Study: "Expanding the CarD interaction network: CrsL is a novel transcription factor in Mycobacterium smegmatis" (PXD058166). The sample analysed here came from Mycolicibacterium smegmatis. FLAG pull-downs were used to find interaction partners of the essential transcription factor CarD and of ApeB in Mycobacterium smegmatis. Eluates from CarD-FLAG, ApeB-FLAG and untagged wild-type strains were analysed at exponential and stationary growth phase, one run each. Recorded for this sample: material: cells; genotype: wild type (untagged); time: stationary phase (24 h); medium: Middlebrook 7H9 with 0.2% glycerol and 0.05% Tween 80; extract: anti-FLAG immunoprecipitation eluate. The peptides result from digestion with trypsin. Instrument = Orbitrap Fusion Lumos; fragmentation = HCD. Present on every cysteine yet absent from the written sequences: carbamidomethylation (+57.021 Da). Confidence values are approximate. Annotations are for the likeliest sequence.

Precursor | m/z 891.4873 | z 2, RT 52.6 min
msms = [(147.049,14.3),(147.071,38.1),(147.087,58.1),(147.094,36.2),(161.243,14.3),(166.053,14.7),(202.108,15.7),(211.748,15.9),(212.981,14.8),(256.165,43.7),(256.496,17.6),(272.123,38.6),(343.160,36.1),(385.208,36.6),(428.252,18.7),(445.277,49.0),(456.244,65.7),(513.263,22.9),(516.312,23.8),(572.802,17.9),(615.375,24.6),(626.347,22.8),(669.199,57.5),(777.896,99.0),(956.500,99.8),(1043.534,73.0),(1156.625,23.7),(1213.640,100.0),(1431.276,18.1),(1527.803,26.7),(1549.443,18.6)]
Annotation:
445.277	y4
516.312	y5
615.375	y6
956.500	y9
1043.534	y10
1156.625	y11
1213.640	y12
256.165	b3
456.244	b5
626.347	b7
428.252	y4-17
513.263	y10-18^2
272.123	int AAE
343.160	int DVAG
385.208	int IAAE
Peptide call: AIAAEIGLSPEDVAGQLK
Estimated confidence: secure, 98%
Modified residues: none
Monoisotopic mass: 1780.9571 Da
Precursor error: +1.7 ppm
Matched intensity: 59%
Bonds covered: 9 of 17
From protein: Extracellular solute-binding protein, family protein 3 (MSMEG_0114, A0QNP2)
Residues the ladder does not order: A1-A3, A4-E5, P10-D12, G15-K18